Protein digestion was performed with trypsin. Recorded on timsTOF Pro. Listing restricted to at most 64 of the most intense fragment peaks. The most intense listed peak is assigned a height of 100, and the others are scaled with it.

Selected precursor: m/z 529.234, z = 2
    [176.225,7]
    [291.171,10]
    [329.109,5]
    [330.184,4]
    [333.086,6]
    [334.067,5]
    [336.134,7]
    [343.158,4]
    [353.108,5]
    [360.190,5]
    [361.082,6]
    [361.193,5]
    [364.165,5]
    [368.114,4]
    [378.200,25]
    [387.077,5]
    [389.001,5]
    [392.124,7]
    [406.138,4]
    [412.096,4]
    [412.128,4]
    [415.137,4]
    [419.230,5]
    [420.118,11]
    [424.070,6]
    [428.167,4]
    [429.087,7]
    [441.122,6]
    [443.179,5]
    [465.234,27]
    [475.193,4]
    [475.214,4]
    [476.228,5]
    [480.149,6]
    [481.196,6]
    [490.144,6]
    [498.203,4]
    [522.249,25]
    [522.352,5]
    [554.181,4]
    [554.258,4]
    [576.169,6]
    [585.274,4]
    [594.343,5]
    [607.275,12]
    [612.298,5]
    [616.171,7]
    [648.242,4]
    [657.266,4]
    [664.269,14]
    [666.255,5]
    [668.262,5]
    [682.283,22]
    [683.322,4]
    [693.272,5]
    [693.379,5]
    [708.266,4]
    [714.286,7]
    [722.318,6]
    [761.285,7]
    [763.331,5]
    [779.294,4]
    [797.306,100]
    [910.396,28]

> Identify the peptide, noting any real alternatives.
FIDC[Carbamidomethyl]GSSSGK (0.99)

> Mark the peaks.
y3 at 291.171, int(DC[Carbamidomethyl]G) at 333.086, y4-18 at 360.190, y4 at 378.200, int(C[Carbamidomethyl]GSS) at 392.124, int(DC[Carbamidomethyl]GS) at 420.118, y5 at 465.234, y6 at 522.249, y7-18 at 664.269, y7 at 682.283, y8-18 at 779.294, y8 at 797.306, y9 at 910.396

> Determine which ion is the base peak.
Assignment for m/z 797.306: y8, i.e. the last 8 residues (DCGSSSGK), charge 1+.

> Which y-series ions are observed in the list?
y3, y4, y5, y6, y7, y8 and y9.

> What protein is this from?
NPC intracellular cholesterol transporter 2 (LOC116035603, A0A8D0CV95, Sander lucioperca), residues 37 to 46.

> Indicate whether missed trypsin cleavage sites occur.
Missed cleavages: none.